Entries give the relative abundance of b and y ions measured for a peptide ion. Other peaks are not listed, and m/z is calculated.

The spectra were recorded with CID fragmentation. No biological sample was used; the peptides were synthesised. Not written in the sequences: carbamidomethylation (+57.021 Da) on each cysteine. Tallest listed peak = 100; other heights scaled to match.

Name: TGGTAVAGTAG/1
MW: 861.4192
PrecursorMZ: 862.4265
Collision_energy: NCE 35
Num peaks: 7
475.251 7 y6
487.251 22 b6
546.288 2 y7
558.288 17 b7
615.310 5 b8
716.357 41 b9
787.394 100 b10

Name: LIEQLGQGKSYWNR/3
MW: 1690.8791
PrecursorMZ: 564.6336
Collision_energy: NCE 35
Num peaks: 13
227.175 6 b2
455.730 3 y7²⁺
475.241 3 y3
484.277 2 b4
519.759 1 y8²⁺
527.798 1 b10²⁺
548.270 11 y9²⁺
597.361 3 b5
604.812 6 y10²⁺
668.841 10 y11²⁺
725.337 3 y5
733.363 100 y12²⁺
789.905 6 y13²⁺

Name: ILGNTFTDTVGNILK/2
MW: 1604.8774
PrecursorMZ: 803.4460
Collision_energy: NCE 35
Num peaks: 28
260.197 8 y2
284.197 3 b3
373.281 7 y3
398.240 8 b4
487.324 16 y4
499.287 9 b5
544.345 60 y5
604.830 3 y11²⁺
643.414 19 y6
646.356 8 b6
661.851 2 y12²⁺
690.362 19 y13²⁺
744.461 25 y7
747.404 29 b7
859.488 40 y8
862.430 9 b8
960.536 100 y9
963.478 4 b9
1062.547 11 b10
1107.604 86 y10
1119.568 5 b11
1208.652 38 y11
1233.611 8 b12
1322.695 12 y12
1346.695 11 b13
1379.717 57 y13
1459.779 9 b14
1492.801 1 y14

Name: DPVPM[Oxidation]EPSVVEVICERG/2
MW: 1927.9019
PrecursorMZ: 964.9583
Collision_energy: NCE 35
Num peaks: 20
312.155 1 b3
521.214 4 y4
634.298 4 y5
685.286 3 b6
733.366 4 y6
760.858 2 y13²⁺
809.384 100 y14²⁺
858.918 14 y15²⁺
862.409 5 y7
869.371 2 b8
907.445 8 y16²⁺
927.442 13 b16²⁺
1060.546 1 y9
1067.508 1 b10
1147.578 1 y10
1244.630 15 y11
1295.619 1 b12
1373.673 4 y12
1408.703 2 b13
1617.761 8 y14

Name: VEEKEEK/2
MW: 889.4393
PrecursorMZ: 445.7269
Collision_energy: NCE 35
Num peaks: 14
147.113 9 y1
229.118 59 b2
243.632 4 b4²⁺
276.155 48 y2
331.671 27 y5²⁺
358.161 6 b3
396.193 14 y6²⁺
405.198 14 y3
486.256 8 b4
533.293 14 y4
615.298 67 b5
662.336 100 y5
744.341 38 b6
791.378 16 y6

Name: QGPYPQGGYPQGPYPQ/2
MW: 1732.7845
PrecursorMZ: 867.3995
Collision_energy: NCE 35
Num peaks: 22
244.129 6 y2
407.193 2 y3
446.203 1 b4
504.245 6 y4
543.256 3 b5
561.267 35 y5
671.315 6 b6
689.325 5 y6
728.336 3 b7
785.358 12 b8
786.378 100 y7
948.421 100 b9
949.441 44 y8
1006.463 2 y9
1045.474 6 b10
1063.484 7 y10
1173.532 56 b11
1191.543 1 y11
1230.554 14 b12
1288.596 2 y12
1327.607 2 b13
1490.670 85 b14

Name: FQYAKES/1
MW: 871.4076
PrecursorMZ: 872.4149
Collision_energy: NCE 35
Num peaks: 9
276.134 14 b2
363.187 25 y3
434.225 7 y4
439.198 25 b3
510.235 32 b4
597.288 23 y5
638.330 20 b5
725.346 2 y6
767.372 100 b6

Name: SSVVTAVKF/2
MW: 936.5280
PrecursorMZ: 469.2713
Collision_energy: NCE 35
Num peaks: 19
166.086 74 y1
175.071 7 b2
274.140 14 b3
283.171 2 y5²⁺
294.181 46 y2
332.705 1 y6²⁺
373.208 31 b4
382.239 13 y7²⁺
386.732 96 b8²⁺
393.250 13 y3
425.755 4 y8²⁺
464.287 3 y4
474.256 3 b5
545.293 17 b6
565.334 50 y5
644.361 85 b7
664.403 40 y6
763.471 18 y7
772.456 100 b8

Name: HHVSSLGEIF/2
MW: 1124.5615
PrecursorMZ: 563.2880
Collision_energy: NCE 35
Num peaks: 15
166.086 3 y1
275.125 2 b2
279.170 10 y2
359.685 2 b7²⁺
374.194 2 b3
424.206 50 b8²⁺
461.226 2 b4
465.234 2 y4
480.749 100 b9²⁺
548.258 2 b5
661.342 8 b6
718.363 3 b7
752.383 1 y7
847.406 53 b8
960.490 10 b9

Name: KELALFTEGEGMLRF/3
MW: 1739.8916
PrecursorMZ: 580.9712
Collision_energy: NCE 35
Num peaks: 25
166.086 2 y1
322.187 5 y2
351.713 4 b6²⁺
376.692 1 y6²⁺
402.237 2 b7²⁺
405.202 2 y7²⁺
435.271 6 y3
442.266 2 b4
466.758 2 b8²⁺
495.269 2 b9²⁺
520.247 10 y9²⁺
555.350 7 b5
559.790 7 b10²⁺
566.312 4 y4
588.301 2 b11²⁺
593.782 3 y10²⁺
623.333 12 y5
653.821 6 b12²⁺
702.419 5 b6
710.363 7 b13²⁺
752.376 2 y6
788.414 100 b14²⁺
803.466 2 b7
809.397 5 y7
932.509 2 b8

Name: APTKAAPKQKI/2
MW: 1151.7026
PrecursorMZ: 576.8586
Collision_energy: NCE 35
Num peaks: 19
260.197 6 y2
270.145 4 b3
388.255 3 y3
398.240 9 b4
442.290 7 y8²⁺
447.264 6 b9²⁺
469.277 8 b5
492.814 19 y9²⁺
511.311 100 b10²⁺
516.350 2 y4
540.314 31 b6
541.340 25 y10²⁺
613.403 33 y5
684.440 18 y6
755.477 21 y7
765.462 11 b8
883.572 6 y8
893.520 12 b9
984.620 5 y9

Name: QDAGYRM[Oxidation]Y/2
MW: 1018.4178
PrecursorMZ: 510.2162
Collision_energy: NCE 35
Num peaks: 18
182.081 20 y1
244.093 13 b2
315.130 10 b3
324.644 1 y4²⁺
329.117 18 y2
353.155 8 y5²⁺
372.151 3 b4
388.673 40 y6²⁺
419.679 44 b7²⁺
446.187 7 y7²⁺
485.218 100 y3
535.215 5 b5
648.281 22 y4
691.316 2 b6
705.302 46 y5
776.340 30 y6
838.351 8 b7
891.367 4 y7

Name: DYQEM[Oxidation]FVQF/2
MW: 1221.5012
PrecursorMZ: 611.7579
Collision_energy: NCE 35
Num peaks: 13
279.098 4 b2
294.145 45 y2
393.213 14 y3
407.156 9 b3
536.199 12 b4
540.282 45 y4
683.234 54 b5
687.317 12 y5
816.360 10 y6
830.303 38 b6
929.371 100 b7
944.418 3 y7
1057.430 75 b8